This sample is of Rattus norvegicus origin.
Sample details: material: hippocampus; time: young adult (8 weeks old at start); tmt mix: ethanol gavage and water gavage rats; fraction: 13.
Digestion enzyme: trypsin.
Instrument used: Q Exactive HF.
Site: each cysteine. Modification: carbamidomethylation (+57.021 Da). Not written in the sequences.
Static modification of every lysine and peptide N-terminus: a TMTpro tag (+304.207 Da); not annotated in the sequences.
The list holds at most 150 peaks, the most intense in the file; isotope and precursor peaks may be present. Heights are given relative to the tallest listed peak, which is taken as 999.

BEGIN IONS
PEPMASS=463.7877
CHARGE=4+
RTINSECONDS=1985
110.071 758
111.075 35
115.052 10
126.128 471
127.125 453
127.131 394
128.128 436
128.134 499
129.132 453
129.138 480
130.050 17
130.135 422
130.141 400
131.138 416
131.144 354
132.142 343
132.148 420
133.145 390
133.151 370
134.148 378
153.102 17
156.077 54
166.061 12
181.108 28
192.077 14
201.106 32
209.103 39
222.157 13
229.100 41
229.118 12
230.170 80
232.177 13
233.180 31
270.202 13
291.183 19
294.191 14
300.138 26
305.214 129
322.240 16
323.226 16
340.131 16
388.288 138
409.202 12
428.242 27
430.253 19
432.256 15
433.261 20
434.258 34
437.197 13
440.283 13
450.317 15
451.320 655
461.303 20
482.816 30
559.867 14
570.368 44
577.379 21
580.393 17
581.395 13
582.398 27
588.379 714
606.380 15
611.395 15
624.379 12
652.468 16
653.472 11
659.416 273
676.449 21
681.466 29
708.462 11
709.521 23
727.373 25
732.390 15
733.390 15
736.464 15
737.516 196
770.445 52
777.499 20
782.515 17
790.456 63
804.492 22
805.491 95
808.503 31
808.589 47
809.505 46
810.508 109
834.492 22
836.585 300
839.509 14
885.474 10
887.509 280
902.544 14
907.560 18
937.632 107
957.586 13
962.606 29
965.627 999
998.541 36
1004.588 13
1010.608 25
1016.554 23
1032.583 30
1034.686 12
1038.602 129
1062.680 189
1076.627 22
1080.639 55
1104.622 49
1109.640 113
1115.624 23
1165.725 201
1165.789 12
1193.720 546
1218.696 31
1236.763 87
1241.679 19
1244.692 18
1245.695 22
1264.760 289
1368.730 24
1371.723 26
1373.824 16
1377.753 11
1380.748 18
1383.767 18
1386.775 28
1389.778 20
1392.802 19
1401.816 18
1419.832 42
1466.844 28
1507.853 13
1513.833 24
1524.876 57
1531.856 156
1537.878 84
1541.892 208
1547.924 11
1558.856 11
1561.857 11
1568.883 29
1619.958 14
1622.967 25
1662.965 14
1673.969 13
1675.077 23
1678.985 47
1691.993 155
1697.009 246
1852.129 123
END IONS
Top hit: KVEPMAHK (very strong)
Formula: C65[13C]21H145N15[15N]6O20S; Precursor mass error: -0.3 ppm; Share of listed intensity explained: 79%; Cleavages seen: 7 of 7; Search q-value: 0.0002; From protein: Erythrocyte membrane protein band 4.1-like 2 (Epb41l2, A0A0G2K162); Order not fixed by the main ion series: none
Fragment assignments: {"451.320": "y1", "588.379": "y2", "659.416": "y3", "790.456": "y4", "887.509": "y5", "1016.554": "y6", "1115.624": "y7", "737.516": "b1", "836.585": "b2", "965.627": "b3", "1062.680": "b4", "1193.720": "b5", "1264.760": "b6", "1401.816": "b7", "570.368": "y2-18", "998.541": "y6-18", "709.521": "a1", "808.589": "a2", "937.632": "a3", "1034.686": "a4", "1165.725": "a5", "1236.763": "a6", "1373.824": "a7", "1852.129": "p", "181.108": "internal AH-28", "201.106": "internal PM-28", "209.103": "internal AH", "229.100": "internal PM", "229.118": "internal VE", "300.138": "internal PMA", "437.197": "internal PMAH", "110.071": "imm H", "305.214": "tag ion", "126.128": "tag reporter", "127.125": "tag reporter", "127.131": "tag reporter", "128.128": "tag reporter", "128.134": "tag reporter", "129.132": "tag reporter", "129.138": "tag reporter", "130.135": "tag reporter", "130.141": "tag reporter", "131.138": "tag reporter", "131.144": "tag reporter", "132.142": "tag reporter", "132.148": "tag reporter", "133.145": "tag reporter", "133.151": "tag reporter", "134.148": "tag reporter", "111.075": "imm H isotope"}